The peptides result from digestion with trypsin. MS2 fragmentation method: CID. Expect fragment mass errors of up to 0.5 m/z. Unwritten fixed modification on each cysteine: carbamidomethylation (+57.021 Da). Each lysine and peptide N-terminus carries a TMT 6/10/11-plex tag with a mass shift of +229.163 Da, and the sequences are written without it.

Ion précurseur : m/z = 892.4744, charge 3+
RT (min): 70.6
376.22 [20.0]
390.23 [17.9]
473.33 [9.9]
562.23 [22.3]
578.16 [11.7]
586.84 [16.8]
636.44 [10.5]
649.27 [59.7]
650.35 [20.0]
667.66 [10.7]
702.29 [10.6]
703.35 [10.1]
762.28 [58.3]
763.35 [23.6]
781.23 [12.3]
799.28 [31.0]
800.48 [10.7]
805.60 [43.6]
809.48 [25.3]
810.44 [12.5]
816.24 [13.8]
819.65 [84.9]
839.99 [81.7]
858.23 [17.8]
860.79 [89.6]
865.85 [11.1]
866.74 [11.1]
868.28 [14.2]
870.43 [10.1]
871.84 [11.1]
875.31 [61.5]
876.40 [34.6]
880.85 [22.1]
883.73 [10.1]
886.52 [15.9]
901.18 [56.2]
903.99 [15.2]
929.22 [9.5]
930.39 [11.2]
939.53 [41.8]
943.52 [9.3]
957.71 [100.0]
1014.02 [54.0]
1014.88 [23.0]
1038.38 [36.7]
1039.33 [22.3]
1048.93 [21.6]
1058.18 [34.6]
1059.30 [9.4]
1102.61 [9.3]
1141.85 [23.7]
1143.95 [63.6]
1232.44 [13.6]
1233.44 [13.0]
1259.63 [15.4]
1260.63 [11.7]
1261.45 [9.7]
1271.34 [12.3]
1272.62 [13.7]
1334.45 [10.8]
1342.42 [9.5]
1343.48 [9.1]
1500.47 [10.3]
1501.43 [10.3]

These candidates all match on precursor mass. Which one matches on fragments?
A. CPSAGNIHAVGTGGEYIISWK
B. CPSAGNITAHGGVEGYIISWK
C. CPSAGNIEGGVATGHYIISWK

C (CPSAGNIEGGVATGHYIISWK).

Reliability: firm
Identified fragments: {"b17 2+": 957.71, "b15 2+": 819.65, "y20 2+": 1143.95, "y5": 875.31, "y3": 649.27, "y4": 762.28, "b16 2+": 901.18, "b18 2+": 1014.02, "y6": 1038.38, "b8": 1058.18, "y5 iso1": 876.40, "y13 2+": 809.48, "y4 iso1": 763.35, "y2": 562.23, "y6 iso1": 1039.33, "y3 iso1": 650.35, "y1": 376.22, "b10 2+": 586.84, "precursor-H2O 3+": 886.52, "b6": 816.24, "y8": 1232.44, "y8 iso1": 1233.44, "y12 2+": 781.23, "b11": 1271.34, "y15 2+": 930.39, "b5": 702.29, "b11 2+": 636.44, "b14 iso1": 1501.43, "b14": 1500.47, "b12": 1342.42, "b7": 929.22, "b8 iso1": 1059.30, "b12 iso1": 1343.48}